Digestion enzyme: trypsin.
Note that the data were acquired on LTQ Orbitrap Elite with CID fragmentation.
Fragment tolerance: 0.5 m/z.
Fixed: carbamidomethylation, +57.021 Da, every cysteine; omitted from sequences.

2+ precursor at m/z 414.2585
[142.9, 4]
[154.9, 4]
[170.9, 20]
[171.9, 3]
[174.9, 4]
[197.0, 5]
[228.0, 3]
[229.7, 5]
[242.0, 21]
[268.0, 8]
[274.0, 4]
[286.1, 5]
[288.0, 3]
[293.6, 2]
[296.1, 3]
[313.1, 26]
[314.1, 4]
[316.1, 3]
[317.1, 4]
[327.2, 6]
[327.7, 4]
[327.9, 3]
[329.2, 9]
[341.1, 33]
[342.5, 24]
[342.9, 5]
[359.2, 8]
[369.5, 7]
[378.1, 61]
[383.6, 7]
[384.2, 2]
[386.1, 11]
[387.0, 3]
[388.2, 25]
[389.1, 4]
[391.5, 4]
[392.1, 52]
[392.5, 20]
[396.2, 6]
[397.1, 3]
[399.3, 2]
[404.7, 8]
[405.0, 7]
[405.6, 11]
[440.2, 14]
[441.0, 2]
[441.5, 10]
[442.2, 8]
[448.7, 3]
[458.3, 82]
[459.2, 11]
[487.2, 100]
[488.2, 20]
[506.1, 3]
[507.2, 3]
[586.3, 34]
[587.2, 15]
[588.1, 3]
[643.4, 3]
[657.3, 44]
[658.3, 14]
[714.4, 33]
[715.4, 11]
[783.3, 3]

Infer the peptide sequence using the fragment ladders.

The uncharged mass of the precursor at m/z 414.2585 (2+) is 826.502 Da.

Take water plus a proton (19.018) as the start and read the y series from the C-terminus:
y? 388.2: +369.2 = a stretch that the mass alone does not identify
y? 487.2: +99.0 = V
y? 586.3: +99.1 = V
y? 657.3: +71.0 = A
y? 714.4: +57.1 = G
Interval from the last y ion to the full peptide (MH+): 113.1 = L/I

From a start of one proton (1.007), the b ions read from the N-terminal end:
b? 242.0: +241.0 = a gap that could be K/Q + L/I
b? 341.1: +99.1 = V
b? 440.2: +99.1 = V
The gap from the last b ion to the whole peptide (MH+, less water) is 369.3, which corresponds to a stretch that the mass alone does not identify

That gives LGAVV(369.2 Da); these steps do not settle the rest. L stands for leucine or isoleucine, which have the same mass.

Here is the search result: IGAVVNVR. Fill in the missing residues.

Gap 369.2 -> NVR (369.212)
Peptide mass: 826.502 Da (calculated).

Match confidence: 0.99
Matched peaks: y3 (388.2), y4 (487.2), y5 (586.3), y6 (657.3), y6++ (329.2), y7 (714.4), b3 (242.0), b4 (341.1), b5 (440.2), a4 (313.1), y3 13C (389.1), y4 13C (488.2), y5 13C (587.2), y6 13C (658.3), y7 13C (715.4)